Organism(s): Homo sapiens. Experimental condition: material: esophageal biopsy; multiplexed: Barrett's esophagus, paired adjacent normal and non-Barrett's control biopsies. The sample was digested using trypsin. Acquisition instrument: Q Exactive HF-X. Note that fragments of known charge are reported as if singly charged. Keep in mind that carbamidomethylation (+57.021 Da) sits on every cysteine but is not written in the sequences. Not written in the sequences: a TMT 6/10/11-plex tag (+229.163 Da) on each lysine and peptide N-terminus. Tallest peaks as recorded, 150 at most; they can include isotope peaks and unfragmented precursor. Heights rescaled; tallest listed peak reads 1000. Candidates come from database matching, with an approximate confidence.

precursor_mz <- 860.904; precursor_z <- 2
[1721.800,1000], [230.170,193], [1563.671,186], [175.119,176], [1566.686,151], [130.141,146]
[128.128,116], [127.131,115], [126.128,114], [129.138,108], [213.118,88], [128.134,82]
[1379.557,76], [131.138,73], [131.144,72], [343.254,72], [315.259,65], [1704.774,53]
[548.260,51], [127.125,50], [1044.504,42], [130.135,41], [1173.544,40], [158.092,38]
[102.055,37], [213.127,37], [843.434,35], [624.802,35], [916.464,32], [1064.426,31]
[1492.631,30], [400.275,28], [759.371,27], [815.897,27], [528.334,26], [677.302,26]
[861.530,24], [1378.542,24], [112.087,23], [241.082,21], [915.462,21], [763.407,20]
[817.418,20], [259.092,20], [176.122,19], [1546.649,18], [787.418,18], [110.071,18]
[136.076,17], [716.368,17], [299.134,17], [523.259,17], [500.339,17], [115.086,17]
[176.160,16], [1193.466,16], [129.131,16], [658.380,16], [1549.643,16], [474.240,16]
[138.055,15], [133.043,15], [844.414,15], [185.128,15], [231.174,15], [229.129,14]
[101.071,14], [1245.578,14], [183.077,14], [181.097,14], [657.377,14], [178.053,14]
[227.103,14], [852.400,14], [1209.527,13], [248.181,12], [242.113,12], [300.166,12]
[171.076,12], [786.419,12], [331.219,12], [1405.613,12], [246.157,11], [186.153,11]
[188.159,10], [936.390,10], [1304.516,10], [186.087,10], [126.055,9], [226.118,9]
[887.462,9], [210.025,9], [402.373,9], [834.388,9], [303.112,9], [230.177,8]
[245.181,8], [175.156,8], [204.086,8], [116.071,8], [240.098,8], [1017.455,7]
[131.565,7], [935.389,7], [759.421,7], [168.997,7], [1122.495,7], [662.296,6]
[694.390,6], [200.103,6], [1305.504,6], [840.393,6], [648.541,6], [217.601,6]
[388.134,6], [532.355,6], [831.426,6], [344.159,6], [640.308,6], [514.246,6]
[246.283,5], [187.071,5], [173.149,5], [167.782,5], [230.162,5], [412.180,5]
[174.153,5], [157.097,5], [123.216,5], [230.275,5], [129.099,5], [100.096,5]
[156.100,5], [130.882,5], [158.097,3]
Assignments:
| m/z | ion |
|---|---|
| 175.119 | y1 +R |
| 246.157 | y2 +A |
| 548.260 | y5 +ACA |
| 677.302 | y6 +E |
| 935.389 | y8 +EE |
| 1064.426 | y9 +E |
| 1193.466 | y10 +E |
| 1378.542 | y12 +GQ |
| 343.254 | b1 +L |
| 400.275 | b2 +G |
| 528.334 | b3 +Q |
| 657.377 | b4 +E |
| 786.419 | b5 +E |
| 915.462 | b6 +E |
| 1044.504 | b7 +E |
| 1173.544 | b8 +E |
| 158.092 | y1-NH3 |
| 229.129 | y2-NH3 |
| 300.166 | y3-NH3 |
| 1304.516 | y11-NH3 |
| 315.259 | a1 |
| 500.339 | a3 |
| 887.462 | a6 |
| 303.112 | internal ACA |
| 388.134 | internal EEE |
| 101.071 | Q immonium |
| 102.055 | E immonium |
| 112.087 | R-NH3 immonium |
| 133.043 | C(cam) immonium |
| 230.170 | tag ion |
| 126.128 | reporter |
| 127.125 | reporter |
| 127.131 | reporter |
| 128.128 | reporter |
| 128.134 | reporter |
| 129.131 | reporter |
| 129.138 | reporter |
| 130.135 | reporter |
| 130.141 | reporter |
| 131.138 | reporter |
| 131.144 | reporter |
| 176.122 | y1+i |
| 231.174 | tag ion+i |
Putative peptide: LGQEEEEEACAAR
Confidence: 99%
Calculated mass: 1719.7937 Da | Share of listed intensity explained: 44% | Bond coverage: 10 of 12 | Organism: Homo sapiens | Neutral mass: 1719.793 Da